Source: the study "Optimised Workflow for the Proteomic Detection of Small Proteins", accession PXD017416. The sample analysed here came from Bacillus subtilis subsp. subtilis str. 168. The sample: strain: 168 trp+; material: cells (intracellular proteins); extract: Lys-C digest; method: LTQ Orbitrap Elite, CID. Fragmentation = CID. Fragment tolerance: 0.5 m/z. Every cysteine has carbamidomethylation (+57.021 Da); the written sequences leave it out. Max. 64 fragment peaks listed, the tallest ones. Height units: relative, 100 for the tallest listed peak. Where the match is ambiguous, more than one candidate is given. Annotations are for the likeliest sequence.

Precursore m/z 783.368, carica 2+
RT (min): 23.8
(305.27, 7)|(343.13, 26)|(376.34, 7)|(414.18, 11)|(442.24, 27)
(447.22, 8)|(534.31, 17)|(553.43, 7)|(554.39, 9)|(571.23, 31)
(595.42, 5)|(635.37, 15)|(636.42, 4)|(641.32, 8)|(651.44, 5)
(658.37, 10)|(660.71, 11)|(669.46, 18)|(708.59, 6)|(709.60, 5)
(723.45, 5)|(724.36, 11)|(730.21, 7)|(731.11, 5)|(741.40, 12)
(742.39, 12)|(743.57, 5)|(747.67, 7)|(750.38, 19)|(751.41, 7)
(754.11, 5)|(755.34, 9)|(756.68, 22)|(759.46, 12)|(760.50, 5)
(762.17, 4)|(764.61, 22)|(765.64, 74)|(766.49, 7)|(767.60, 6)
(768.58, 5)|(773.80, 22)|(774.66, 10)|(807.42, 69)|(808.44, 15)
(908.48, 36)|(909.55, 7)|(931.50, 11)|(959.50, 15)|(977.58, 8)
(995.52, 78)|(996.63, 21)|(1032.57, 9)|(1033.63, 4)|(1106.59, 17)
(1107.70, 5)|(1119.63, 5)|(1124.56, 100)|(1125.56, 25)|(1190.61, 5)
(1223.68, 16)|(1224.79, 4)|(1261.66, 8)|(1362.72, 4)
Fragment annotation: nothing assigned
Rank 1: no confident match
Precursor neutral mass: 1564.721 Da